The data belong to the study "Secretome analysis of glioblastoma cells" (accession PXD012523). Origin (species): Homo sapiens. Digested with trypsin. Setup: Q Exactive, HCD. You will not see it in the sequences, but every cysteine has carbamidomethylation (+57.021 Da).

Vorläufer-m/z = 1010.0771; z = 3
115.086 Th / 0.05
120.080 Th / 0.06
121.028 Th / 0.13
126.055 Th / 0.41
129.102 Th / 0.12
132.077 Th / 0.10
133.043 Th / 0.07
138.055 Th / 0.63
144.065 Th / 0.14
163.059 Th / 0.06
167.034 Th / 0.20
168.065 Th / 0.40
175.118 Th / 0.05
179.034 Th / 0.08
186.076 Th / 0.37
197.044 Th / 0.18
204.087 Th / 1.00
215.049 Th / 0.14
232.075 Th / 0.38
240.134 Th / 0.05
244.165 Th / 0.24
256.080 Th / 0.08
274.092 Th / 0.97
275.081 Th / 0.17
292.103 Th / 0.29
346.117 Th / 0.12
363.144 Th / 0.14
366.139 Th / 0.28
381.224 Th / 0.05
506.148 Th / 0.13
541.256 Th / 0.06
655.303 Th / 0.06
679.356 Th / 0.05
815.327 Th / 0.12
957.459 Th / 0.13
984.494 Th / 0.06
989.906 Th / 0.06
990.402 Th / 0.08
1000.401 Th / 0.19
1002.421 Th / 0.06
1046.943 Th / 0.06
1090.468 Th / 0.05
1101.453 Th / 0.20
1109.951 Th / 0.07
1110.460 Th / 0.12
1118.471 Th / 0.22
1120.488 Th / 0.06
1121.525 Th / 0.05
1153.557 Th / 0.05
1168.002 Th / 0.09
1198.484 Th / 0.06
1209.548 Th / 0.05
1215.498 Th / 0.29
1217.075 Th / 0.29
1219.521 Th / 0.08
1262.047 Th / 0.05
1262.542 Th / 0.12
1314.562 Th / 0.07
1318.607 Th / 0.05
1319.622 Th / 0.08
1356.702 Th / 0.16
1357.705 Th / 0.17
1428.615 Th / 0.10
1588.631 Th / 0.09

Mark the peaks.
244.165: y2 +PK
381.224: y3 +H
541.256: y4 +C
655.303: y5 +N
815.327: y6 +C
1000.401: y8 +GQ
1101.453: y9 +T
1215.498: y10 +N
1314.562: y11 +V
1428.615: y12 +N
1588.631: y13 +C
989.906: y16(2+) +DFQ
1118.471: y19(2+) +GSL
1168.002: y20(2+) +V
1262.047: y22(2+) +ST
232.075: b2 +AC
346.117: b3 +N
506.148: b4 +C
129.102: y1-H2O
1198.484: y10-NH3
1109.951: y19-NH3(2+)
120.080: Imm-F
133.043: Imm-C(cam)
990.402: y16(2+) 13C
1110.460: y19-NH3(2+) 13C
1262.542: y22(2+) 13C

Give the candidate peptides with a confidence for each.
{"ACNCSTVGSLDFQCNVNTGQCNCHPK": "99%"}